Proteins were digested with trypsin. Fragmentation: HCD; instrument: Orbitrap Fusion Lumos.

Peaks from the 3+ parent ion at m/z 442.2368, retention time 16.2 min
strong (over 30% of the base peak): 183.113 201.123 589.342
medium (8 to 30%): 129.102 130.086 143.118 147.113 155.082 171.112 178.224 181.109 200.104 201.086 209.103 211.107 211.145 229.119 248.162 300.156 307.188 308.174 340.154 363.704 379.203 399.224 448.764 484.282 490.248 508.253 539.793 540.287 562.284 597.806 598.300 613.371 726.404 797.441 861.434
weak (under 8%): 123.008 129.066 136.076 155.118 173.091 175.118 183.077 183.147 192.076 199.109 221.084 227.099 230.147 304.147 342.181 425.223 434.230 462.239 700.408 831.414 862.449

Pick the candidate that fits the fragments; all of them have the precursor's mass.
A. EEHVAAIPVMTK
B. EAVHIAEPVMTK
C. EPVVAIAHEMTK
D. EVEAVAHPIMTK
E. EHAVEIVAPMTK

Choose D, EVEAVAHPIMTK.

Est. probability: 0.99
Peaks accounted for:
y1: 147.113
y2: 248.162
y3: 379.203
y5: 589.342
y6: 726.404
y6++: 363.704
y7: 797.441
y7++: 399.224
y8++: 448.764
y9++: 484.282
b2: 229.119
y1-H2O: 129.102
y1-NH3: 130.086
y2-H2O: 230.147
y10-H2O++: 539.793
y10-NH3++: 540.287
b2-H2O: 211.107
b3-H2O: 340.154
a2: 201.123
internal-AV-CO: 143.118
internal-AV: 171.112
internal-AH-CO: 181.109
internal-AH: 209.103
internal-PI: 211.145
internal-VEA: 300.156
internal-VAH: 308.174